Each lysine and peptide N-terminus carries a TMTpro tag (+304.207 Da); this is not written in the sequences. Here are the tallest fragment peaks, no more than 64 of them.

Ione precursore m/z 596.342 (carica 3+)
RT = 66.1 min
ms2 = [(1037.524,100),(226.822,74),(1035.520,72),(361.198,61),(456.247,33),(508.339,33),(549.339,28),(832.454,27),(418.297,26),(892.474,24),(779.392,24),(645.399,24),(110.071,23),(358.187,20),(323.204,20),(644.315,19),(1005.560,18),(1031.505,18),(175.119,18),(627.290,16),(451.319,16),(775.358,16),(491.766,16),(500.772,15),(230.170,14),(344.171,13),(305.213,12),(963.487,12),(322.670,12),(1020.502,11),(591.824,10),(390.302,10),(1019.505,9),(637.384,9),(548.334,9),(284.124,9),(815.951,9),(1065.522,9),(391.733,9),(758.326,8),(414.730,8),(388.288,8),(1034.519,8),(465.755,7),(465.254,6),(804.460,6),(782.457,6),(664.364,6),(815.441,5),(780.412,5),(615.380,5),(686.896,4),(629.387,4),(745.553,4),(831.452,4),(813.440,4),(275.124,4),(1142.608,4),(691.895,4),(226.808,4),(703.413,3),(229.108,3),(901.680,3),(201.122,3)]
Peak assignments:
451.319 y1 +K
508.339 y2 +G
645.399 y3 +H
323.204 y3++
782.457 y4 +H
391.733 y4++
418.297 b1 +I
549.339 b2 +M
664.364 b3 +D
779.392 b4 +D
892.474 b5 +L
1005.560 b6 +I
1142.608 b7 +H
390.302 a1
110.071 Imm-H
305.213 cleaved tag
Match: IMDDLIHHGK
Estimated probability: 0.99
Mods: only the fixed ones
Formula: C67[13C]14H133N17[15N]4O21S
Monoisotopic mass: 1786.0057 Da
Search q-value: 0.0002
Protein: Potassium voltage-gated channel, shaker-related subfamily, beta member (Bd3502, Q6MHN8)
Protein's organism: Bdellovibrio bacteriovorus
Measured neutral mass: 1786.004 Da

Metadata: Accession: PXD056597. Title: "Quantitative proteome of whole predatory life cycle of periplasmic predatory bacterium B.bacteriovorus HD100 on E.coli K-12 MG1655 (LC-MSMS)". organism=Bdellovibrio bacteriovorus HD100. Sample details: strain: HD100 and K-12 MG1655; material: cell pellet; genotype: wild type; medium: Ca/HEPES buffer. The proteins underwent trypsin digestion. The data come from Orbitrap Fusion Lumos.